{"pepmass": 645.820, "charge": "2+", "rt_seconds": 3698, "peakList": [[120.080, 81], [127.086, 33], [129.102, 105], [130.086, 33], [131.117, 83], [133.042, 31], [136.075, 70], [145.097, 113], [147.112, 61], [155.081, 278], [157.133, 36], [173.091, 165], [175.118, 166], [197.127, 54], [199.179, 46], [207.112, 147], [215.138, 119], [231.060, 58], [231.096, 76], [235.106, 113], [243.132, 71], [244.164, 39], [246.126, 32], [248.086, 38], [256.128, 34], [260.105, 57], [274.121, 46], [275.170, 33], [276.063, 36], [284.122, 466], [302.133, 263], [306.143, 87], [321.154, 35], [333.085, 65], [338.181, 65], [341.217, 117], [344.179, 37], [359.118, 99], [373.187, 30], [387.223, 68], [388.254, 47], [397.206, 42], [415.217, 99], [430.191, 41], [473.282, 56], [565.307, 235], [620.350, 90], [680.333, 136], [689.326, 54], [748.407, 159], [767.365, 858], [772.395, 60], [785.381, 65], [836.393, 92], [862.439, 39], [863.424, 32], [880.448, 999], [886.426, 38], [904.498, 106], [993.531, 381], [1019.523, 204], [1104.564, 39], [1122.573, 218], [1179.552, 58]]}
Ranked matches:
  SFAVTPYGYASK (weak, 45%)
Precursor neutral mass: 1289.625 Da
Interpreted peaks: 120.08 [Imm-F], 129.10 [y1-18], 130.09 [y1-17], 136.08 [Imm-Y], 147.11 [y1], 207.11 [a2], 235.11 [b2], 306.14 [b3], 767.37 [y7-18], 785.38 [y7], 886.43 [y8]

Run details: The specimen is from Mus musculus. Experimental condition: strain: C57BL/6J; material: quadriceps muscle; extract: multiplexed kinase inhibitor bead enrichment. Protein digestion was performed with trypsin. Instrument: Q Exactive HF (fragmentation by HCD).